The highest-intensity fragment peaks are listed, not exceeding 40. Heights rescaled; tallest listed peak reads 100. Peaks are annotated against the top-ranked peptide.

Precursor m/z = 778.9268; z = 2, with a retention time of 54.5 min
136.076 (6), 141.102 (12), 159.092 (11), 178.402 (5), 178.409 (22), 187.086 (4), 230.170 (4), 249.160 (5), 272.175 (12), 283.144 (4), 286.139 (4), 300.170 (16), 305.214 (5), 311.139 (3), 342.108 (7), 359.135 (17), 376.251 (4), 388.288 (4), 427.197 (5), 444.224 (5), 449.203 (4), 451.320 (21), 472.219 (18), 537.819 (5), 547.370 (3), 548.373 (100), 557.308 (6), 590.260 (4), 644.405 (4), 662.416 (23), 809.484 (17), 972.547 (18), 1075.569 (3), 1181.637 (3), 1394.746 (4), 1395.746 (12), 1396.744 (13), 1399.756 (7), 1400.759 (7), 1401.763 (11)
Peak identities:
548.373  y2
662.416  y3
451.320  y1
472.219  b4
972.547  y5
809.484  y4
359.135  int(WGD)
300.170  b2
272.175  a2
159.092  W immonium
136.076  Y immonium
444.224  a4
305.214  tag ion
286.139  int(GDI)
283.144  int(YF-CO)
449.203  int(GDIY)
644.405  y3-H2O
311.139  int(YF)
First choice: LWGDIYFNPK[TMTpro], 0.99
Modified residues: a TMTpro tag on K10 | Formula: C70[13C]7H110N14[15N]2O18 | Monoisotopic mass: 1555.8360 Da | Precursor error: +2.0 ppm | Share of listed intensity explained: 66% | Bond coverage: 7 of 9 | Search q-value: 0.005 | Organism: Homo sapiens | Precursor neutral mass: 1555.839 Da | Stretches of unproven order: L1-W2, G3-D4

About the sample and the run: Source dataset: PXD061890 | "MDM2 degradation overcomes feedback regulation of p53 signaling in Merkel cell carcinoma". Taxonomy: Homo sapiens. The proteins had been digested by trypsin. Instrument used: Orbitrap Fusion Lumos. Fragmentation used: HCD.